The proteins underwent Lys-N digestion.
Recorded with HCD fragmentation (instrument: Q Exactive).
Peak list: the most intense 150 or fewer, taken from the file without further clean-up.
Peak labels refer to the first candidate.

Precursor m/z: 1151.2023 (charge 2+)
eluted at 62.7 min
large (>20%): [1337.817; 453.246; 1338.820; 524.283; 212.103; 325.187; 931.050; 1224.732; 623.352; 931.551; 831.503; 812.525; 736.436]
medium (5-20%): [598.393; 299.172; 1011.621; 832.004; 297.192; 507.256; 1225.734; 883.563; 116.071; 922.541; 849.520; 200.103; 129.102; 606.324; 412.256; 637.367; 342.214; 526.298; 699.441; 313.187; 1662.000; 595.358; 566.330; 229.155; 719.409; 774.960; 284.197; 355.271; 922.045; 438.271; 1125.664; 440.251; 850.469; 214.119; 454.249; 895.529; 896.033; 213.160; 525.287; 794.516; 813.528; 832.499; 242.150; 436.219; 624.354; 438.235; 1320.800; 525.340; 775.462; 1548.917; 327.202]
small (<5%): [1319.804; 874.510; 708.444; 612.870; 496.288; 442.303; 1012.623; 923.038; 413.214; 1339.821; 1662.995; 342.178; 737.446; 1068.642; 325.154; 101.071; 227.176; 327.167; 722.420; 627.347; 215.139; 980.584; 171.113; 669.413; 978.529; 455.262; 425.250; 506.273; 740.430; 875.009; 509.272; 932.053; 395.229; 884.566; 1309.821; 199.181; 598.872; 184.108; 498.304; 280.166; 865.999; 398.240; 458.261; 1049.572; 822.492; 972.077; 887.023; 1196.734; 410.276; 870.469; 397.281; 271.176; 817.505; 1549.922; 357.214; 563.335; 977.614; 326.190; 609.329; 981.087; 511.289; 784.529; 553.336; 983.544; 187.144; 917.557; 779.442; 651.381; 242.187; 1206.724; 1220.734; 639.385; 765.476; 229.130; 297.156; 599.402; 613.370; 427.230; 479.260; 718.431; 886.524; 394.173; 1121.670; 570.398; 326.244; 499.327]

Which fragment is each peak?
- 116.071: y1 +P
- 229.155: y2 +L
- 242.187: b2 +KL
- 355.271: b3 +L
- 442.303: b4 +S
- 499.327: b5 +G
- 598.393: b6 +V
- 699.441: b7 +T
- 812.525: b8 +I
- 883.563: b9 +A
- 1011.621: b10 +Q
- 1068.642: b11 +G
- 1125.664: b12 +G
- 563.335: b12^2
- 1224.732: b13 +V
- 612.870: b13^2
- 1337.817: b14 +L
- 669.413: b14^2
- 1548.917: b16 +PN
- 774.960: b16^2
- 1662.000: b17 +I
- 831.503: b17^2
- 895.529: b18^2 +Q
- 931.050: b19^2 +A
- 980.584: b20^2 +V
- 794.516: b8-H2O
- 1206.724: b13-H2O
- 1319.804: b14-H2O
- 1320.800: b14-NH3
- 822.492: b17-H2O^2
- 886.524: b18-H2O^2
- 887.023: b18-NH3^2
- 922.045: b19-H2O^2
- 922.541: b19-NH3^2
- 972.077: b20-NH3^2
- 570.398: a6
- 784.529: a8
- 1196.734: a13
- 1309.821: a14
- 171.113: int(AV)
- 184.108: int(PN-CO)
- 187.144: int(TI-CO)
- 199.181: int(LL-CO)
- 200.103: int(AQ)
- 212.103: int(PN)
- 213.160: int(VL)
- 214.119: int(GGV)
- 215.139: int(TI)
- 227.176: int(LL)
- 242.150: int(IQ)
- 284.197: int(AVL)
- 299.172: int(QAV)
- 313.187: int(IAQ)
- 325.187: int(LPN)
- 326.244: int(VLL)
- 327.202: int(GGVL)
- 342.178: int(QGGV)
- 357.214: int(LSGV)
- 397.281: int(AVLL)
- 412.256: int(IQAV)
- 427.230: int(NIQA)
- 438.271: int(LPNI)
- 453.246: int(PNIQ)
- 524.283: int(PNIQA)
- 623.352: int(PNIQAV)
- 101.071: immonium Q
- 326.190: int(LPN) iso1
- 454.249: int(PNIQ) iso1
- 525.287: int(PNIQA) iso1
- 599.402: b6 iso1
- 613.370: b13^2 iso1
- 624.354: int(PNIQAV) iso1
- 775.462: b16^2 iso1
- 813.528: b8 iso1
- 832.004: b17^2 iso1
- 832.499: b17^2 iso2
- 884.566: b9 iso1
- 896.033: b18^2 iso1
- 923.038: b19-NH3^2 iso1
- 931.551: b19^2 iso1
- 932.053: b19^2 iso2
- 981.087: b20^2 iso1
- 1012.623: b10 iso1
- 1225.734: b13 iso1
- 1338.820: b14 iso1
- 1339.821: b14 iso2
- 1549.922: b16 iso1
- 1662.995: b17 iso1

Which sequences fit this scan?
1) KLLSGVTIAQGGVLPNIQAVLLP (99%)